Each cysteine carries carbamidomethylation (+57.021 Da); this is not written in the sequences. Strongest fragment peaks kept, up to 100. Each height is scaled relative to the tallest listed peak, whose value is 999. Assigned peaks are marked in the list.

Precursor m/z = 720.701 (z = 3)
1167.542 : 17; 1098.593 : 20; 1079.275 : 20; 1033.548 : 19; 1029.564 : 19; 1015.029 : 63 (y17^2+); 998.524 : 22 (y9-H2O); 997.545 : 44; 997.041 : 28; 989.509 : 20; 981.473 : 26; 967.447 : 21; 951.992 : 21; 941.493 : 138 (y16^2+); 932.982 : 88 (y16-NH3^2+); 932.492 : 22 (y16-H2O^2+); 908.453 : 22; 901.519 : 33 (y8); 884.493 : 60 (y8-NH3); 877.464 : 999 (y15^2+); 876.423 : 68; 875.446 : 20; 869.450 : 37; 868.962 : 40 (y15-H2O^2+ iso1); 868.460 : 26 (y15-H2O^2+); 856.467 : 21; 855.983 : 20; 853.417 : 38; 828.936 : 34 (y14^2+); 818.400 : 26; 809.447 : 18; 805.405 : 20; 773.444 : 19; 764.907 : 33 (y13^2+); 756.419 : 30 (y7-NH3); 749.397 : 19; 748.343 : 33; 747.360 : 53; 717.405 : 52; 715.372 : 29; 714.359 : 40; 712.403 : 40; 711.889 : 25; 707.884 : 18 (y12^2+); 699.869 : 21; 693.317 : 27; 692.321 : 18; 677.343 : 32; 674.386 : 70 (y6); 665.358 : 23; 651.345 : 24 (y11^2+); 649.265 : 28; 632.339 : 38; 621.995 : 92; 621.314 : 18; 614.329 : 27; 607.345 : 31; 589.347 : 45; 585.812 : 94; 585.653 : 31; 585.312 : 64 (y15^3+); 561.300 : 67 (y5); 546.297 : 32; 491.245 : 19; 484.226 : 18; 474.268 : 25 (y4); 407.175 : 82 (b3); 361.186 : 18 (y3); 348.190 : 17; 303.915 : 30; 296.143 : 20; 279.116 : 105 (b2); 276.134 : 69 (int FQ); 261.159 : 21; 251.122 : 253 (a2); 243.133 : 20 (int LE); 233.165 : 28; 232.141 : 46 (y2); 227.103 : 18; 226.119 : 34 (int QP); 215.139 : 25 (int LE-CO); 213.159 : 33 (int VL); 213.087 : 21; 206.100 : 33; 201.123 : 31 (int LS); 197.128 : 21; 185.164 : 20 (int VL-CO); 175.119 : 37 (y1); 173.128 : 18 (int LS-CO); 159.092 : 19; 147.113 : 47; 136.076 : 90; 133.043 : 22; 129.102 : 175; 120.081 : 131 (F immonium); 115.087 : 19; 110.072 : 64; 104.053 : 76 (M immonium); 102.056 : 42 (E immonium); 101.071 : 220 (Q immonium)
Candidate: MFQPQNLREDQVLSLEGR
Confidence: 0.99
Could also be: none
Modifications: none
Elemental formula: C92H150N28O30S
Monoisotopic mass: 2159.0793 Da
Matched intensity: 60%
Bond coverage: 14 of 17
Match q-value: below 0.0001

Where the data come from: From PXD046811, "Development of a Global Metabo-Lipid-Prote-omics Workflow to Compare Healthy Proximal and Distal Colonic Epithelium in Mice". Material from Mus musculus was analysed. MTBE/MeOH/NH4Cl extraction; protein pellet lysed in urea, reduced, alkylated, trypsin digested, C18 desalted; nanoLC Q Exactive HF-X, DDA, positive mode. Experimental condition: genotype: wild type; health: healthy. The proteins underwent trypsin digestion. How were the spectra acquired? On Q Exactive HF-X, using HCD.